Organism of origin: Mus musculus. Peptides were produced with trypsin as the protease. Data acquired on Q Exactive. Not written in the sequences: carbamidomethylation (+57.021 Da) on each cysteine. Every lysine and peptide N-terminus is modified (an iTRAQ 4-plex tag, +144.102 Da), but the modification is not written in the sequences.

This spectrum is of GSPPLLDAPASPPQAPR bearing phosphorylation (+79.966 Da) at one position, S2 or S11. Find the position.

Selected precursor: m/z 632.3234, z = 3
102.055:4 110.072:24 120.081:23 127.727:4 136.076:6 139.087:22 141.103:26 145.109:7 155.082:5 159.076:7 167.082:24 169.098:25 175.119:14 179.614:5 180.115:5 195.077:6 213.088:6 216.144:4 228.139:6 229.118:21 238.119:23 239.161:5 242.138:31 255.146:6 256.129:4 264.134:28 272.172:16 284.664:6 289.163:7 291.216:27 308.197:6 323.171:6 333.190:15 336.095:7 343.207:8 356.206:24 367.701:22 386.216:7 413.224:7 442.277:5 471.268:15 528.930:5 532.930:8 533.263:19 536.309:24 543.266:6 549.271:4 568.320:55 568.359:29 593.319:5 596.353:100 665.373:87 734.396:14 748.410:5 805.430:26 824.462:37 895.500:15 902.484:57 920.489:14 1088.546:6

Ion(s) b5+ at 596.353, b7+ at 824.462 and b8+ at 895.500: match for S11, no match for S2. The peptide is GSPPLLDAPAS(+79.97)PPQAPR, with the modification on S11.

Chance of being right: 0.99
Peak annotations:
141.103  internal AP-CO
145.109  whole tag
169.098  internal AP
175.119  y1+
229.118  internal LD
255.146  y2-NH3+
272.172  y2+
284.664  y5++
289.163  b2+
308.197  internal PPL
323.171  internal PPQ
333.190  y6++
336.095  internal PAS(+79.97)
343.207  y3+
367.701  y7-H3PO4++
386.216  b3+
471.268  y4+
536.309  internal PPLLD
568.320  y5+
568.359  a5+
596.353  b5+
665.373  y6+
734.396  y7-H3PO4+
805.430  y8-H3PO4+
824.462  b7+
895.500  b8+
902.484  y9-H3PO4+
1088.546  y11-H3PO4+